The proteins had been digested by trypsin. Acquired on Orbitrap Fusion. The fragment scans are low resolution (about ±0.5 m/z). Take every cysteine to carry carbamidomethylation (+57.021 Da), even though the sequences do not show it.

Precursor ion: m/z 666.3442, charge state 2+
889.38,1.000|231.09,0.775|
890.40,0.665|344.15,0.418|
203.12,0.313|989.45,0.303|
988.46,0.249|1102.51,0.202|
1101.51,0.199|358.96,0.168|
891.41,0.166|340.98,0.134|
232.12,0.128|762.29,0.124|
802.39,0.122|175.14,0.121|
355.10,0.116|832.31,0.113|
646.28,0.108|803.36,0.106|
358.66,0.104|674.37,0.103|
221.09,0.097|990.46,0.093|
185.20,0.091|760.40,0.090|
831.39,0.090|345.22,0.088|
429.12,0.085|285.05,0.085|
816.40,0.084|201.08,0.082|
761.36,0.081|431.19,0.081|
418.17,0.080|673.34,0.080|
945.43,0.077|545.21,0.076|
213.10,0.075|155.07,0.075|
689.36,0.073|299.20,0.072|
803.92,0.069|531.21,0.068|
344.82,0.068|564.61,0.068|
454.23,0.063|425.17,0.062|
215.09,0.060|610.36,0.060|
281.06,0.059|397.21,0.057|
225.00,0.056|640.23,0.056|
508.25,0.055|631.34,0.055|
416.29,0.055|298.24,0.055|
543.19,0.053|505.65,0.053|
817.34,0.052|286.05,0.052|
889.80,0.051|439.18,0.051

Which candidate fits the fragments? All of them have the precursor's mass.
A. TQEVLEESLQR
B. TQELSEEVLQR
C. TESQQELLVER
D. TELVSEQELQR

D. Count of matched b and y ions: 5 for A, 6 for B, 5 for C and 10 for D.

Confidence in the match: 99%
What each peak is: 175.14: y1, 203.12: a2, 213.10: b2-H2O, 231.09: b2, 285.05: y2-H2O, 344.15: b3, 416.29: y3, 425.17: b4-H2O, 545.21: y4, 631.34: a6, 673.34: y5, 802.39: y6, 889.38: y7, 988.46: y8, 1101.51: y9